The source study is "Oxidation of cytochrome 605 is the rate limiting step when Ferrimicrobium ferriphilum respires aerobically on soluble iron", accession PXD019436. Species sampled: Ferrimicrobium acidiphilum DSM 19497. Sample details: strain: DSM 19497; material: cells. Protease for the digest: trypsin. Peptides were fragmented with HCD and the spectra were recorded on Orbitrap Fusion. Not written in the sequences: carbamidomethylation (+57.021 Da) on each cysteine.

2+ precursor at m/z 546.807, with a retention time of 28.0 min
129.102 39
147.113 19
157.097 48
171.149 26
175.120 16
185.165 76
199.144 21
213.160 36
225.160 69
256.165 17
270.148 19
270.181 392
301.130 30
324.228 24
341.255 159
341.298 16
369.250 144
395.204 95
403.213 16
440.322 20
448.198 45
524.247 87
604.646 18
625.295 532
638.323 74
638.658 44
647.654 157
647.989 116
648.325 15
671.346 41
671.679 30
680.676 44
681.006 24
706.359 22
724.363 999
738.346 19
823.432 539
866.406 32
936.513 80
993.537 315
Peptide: VGLVVTEGYR (0.99)
Mods: none
Calculated monoisotopic mass: 1091.5975 Da
Share of listed intensity explained: 81%
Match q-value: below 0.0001
Protein: Acetophenone carboxylase gamma subunit (apc3, A0A0D8FV97)
Location: 82-91
Observed mass: 1091.599 Da
Residues the ladder does not order: G8-Y9
Peaks accounted for:
129.102: a2
157.097: b2
171.149: int. VV-28
175.120: y1
185.165: int. LV-28
199.144: int. VV
213.160: int. LV
270.181: b3
341.255: a4
369.250: b4
395.204: y3
403.213: y7-18^2+
524.247: y4
625.295: y5
706.359: y6-18
724.363: y6
823.432: y7
936.513: y8
993.537: y9